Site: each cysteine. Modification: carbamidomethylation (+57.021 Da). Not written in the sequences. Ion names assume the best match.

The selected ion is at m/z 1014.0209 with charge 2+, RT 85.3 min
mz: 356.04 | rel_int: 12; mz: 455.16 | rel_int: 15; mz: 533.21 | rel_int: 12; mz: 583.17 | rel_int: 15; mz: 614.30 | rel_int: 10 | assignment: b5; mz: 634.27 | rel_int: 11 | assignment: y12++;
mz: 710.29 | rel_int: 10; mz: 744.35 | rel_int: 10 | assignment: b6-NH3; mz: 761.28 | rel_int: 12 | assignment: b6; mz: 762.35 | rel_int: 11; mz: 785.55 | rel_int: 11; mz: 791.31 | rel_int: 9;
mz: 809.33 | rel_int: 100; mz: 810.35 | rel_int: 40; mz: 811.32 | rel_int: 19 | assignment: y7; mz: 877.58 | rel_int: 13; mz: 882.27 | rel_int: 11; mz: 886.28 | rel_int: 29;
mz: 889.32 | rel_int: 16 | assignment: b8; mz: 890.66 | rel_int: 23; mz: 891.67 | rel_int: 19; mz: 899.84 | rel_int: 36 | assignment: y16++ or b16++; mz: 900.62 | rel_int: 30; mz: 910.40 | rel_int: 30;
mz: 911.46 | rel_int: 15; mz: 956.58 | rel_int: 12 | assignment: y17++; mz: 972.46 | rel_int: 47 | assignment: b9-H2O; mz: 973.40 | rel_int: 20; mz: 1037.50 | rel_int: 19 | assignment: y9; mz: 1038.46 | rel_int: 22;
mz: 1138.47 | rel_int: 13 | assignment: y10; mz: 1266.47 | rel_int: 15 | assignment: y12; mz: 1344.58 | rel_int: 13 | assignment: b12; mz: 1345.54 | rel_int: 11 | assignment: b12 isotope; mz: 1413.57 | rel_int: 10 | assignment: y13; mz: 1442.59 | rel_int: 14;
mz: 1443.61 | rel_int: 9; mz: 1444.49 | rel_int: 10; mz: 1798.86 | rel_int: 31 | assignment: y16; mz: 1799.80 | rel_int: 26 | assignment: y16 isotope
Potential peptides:
- DLQKEFGATPEKPEEVPL | 0.98
Modified residues: none; Calculated mass: 2026.0259 Da; Mass error: +0.7 ppm; Explained intensity: 39%; Source protein: Fatty acid synthase subunit alpha (fas2, Q10289); Position in protein: 189-206; Order not fixed by the main ion series: Q3-E5, G7-A8, P10-E11, P13-L18

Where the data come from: The sample originates from Schizosaccharomyces pombe OY26. Sample details: strain: oy26; material: whole cell lysate; extract: in-gel digest with AspN. Peptides were produced with Asp-N as the protease. Fragmentation: CID; instrument: LTQ Orbitrap Elite. Fragment masses are of low resolution, good to about 0.5 m/z.